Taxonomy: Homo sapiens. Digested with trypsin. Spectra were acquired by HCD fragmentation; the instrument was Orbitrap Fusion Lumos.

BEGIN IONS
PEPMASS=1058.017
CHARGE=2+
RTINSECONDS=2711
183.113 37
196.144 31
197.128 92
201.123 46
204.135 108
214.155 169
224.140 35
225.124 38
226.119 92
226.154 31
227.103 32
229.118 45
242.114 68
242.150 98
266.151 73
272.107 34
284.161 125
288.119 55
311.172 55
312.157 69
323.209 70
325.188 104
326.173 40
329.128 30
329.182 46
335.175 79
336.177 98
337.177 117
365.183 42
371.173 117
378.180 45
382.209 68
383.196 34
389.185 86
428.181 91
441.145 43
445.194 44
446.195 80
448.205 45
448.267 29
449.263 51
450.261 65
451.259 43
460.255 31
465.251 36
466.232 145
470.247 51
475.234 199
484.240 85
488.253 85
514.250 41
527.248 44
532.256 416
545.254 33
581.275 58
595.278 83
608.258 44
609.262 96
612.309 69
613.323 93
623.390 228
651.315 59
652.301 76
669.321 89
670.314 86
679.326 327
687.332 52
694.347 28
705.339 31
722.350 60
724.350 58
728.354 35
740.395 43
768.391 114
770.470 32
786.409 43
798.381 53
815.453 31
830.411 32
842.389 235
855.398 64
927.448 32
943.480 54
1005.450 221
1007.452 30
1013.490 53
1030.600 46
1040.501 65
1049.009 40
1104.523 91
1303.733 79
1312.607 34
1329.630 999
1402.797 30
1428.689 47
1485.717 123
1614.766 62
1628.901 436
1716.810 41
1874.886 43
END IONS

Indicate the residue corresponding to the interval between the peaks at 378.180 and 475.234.
The separation is 97.054, consistent with proline (P) at residue mass 97.053.

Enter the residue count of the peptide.
Its length is 19 residues.

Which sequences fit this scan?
{"QLSATEGVPQVYYFGPC(pam)GK": "90%"}

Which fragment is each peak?
183.113 int LS-18; 197.128 int VP; 201.123 int LS; 204.135 y2; 214.155 a2; 224.140 b2-18; 225.124 b2-17; 226.119 int PQ; 242.150 b2; 272.107 int PC(pam); 288.119 int TEG; 311.172 b3-18; 312.157 b3-17; 325.188 int VPQ; 329.128 int GPC(pam); 329.182 b3; 378.180 y3; 382.209 b4-18; 383.196 b4-17; 475.234 y4; 484.240 b5-17; 488.253 int PQVY; 532.256 y5; 651.315 int PQVYY; 669.321 b7-18; 679.326 y6; 687.332 b7; 768.391 b8-18; 786.409 b8; 798.381 int PQVYYF; 842.389 y7; 1005.450 y8; 1049.009 prec-18^2+; 1104.523 y9; 1312.607 y11-17; 1329.630 y11; 1428.689 y12; 1485.717 y13; 1614.766 y14